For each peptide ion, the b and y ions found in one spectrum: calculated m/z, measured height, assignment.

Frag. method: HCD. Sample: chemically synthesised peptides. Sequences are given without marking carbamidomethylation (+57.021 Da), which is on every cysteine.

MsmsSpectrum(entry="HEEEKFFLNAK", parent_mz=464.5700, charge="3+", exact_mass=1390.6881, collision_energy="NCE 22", mz=np.array([147.113, 218.150, 267.109, 296.676, 327.148, 332.193, 370.211, 396.151, 400.682, 434.258, 445.277, 474.217, 498.779, 525.194, 530.759, 563.301, 587.780, 592.345, 623.299, 627.822, 653.289, 739.414, 800.357]), intensity=np.array([1801, 900, 2800, 600, 1700, 1500, 6802, 4600, 7700, 1700, 5898, 2900, 6001, 5801, 900, 1700, 500, 10000, 1400, 4399, 5801, 6201, 200]), ann=["y1", "y2", "b2", "y5²⁺", "b5²⁺", "y3", "y6²⁺", "b3", "b6²⁺", "y7²⁺", "y4", "b7²⁺", "y8²⁺", "b4", "b8²⁺", "y9²⁺", "b9²⁺", "y5", "b10²⁺", "y10²⁺", "b5", "y6", "b6"])

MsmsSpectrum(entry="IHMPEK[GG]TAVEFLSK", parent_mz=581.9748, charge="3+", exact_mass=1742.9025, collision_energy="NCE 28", mz=np.array([147.113, 234.145, 251.150, 347.229, 361.708, 382.191, 425.716, 476.239, 494.297, 511.758, 561.292, 568.819, 608.286, 623.340, 625.814, 633.340, 681.867, 699.348, 722.408, 747.387, 793.445, 815.917, 850.424, 894.493, 951.472]), intensity=np.array([1801, 2300, 7798, 1100, 300, 7798, 2200, 1801, 2300, 2100, 800, 1500, 2500, 6201, 300, 300, 5298, 600, 10000, 6699, 7998, 1000, 1100, 6401, 300]), ann=["y1", "y2", "b2", "y3", "y6²⁺", "b3", "b6²⁺", "b7²⁺", "y4", "b8²⁺", "b9²⁺", "y9²⁺", "b5", "y5", "b10²⁺", "y10²⁺", "y11²⁺", "b11²⁺", "y6", "y12²⁺", "y7", "y13²⁺", "b6", "y8", "b7"])

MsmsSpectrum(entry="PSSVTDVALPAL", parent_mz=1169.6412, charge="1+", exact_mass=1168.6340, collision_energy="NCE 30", mz=np.array([185.092, 272.124, 300.192, 371.193, 413.276, 472.240, 587.267, 686.336, 757.373, 870.457, 967.509, 1038.547]), intensity=np.array([1000, 1400, 2400, 3301, 400, 2100, 10000, 4399, 7500, 3000, 200, 300]), ann=["b2", "b3", "y3", "b4", "y4", "b5", "b6", "b7", "b8", "b9", "b10", "b11"])